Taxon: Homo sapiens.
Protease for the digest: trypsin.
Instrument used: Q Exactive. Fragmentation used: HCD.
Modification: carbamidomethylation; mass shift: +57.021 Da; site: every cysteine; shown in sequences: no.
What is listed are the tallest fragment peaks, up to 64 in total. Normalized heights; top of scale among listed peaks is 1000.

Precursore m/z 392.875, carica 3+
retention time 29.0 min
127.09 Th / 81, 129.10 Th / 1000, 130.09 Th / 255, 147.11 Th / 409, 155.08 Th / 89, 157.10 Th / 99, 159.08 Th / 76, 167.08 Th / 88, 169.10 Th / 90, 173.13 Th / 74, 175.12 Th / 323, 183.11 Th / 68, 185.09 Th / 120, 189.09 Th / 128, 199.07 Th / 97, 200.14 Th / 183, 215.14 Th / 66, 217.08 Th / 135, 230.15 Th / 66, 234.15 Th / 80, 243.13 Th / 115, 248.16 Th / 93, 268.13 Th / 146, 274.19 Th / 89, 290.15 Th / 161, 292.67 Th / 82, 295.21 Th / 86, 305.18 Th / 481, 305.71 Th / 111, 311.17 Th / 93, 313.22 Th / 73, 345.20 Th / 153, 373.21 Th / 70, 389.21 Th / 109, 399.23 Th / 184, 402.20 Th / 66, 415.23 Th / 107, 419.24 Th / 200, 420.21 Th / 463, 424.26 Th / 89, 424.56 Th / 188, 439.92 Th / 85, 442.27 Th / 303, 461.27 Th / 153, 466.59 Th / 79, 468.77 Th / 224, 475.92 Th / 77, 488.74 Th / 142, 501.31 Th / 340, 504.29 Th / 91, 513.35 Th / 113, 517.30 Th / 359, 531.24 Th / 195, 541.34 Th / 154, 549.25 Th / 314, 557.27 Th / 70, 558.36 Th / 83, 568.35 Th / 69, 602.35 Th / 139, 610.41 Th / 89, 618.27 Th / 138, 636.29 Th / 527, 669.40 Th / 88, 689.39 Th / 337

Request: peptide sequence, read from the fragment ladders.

Converting the precursor at m/z 392.875 (3+) to neutral mass gives 1175.603 Da.

y ions: C-terminus first, starting mass water plus a proton (19.018):
y1 147.11: +128.09 = K
y2 248.16: +101.05 = T
y3 305.18: +57.02 = G
y4 420.21: +115.03 = D
y5 549.25: +129.04 = E
y6 636.29: +87.04 = S
Subtracting the last y ion from MH+: 540.32 = a gap of unknown composition

b ladder as read from the N-terminus, with a proton (1.007) as the base:
b2 200.14: +199.13 = possibly A + K (order not shown)
b3 313.22: +113.08 = L/I
b4 442.27: +129.05 = E
b5 541.34: +99.07 = V

What the steps support is [gap 199.13]LEVSEDGTK; they leave the rest open. Mass does not tell L from I, so L stands for either.

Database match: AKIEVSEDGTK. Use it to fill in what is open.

AK accounts for the 199.13 gap (calc. 199.132).
The peptide's calculated mass is 1175.603 Da.

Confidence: confident
Marked peaks: {"y1-H2O": 129.10, "y6": 636.29, "y3": 305.18, "y4": 420.21, "y1": 147.11, "y5": 549.25, "b4": 442.27, "y1-NH3": 130.09, "y5-H2O": 531.24, "b2": 200.14, "b5": 541.34, "y6-H2O": 618.27, "y2": 248.16, "b4-H2O": 424.26, "b3-H2O": 295.21, "b3": 313.22, "b2-NH3": 183.11, "y2-H2O": 230.15, "y4-H2O": 402.20}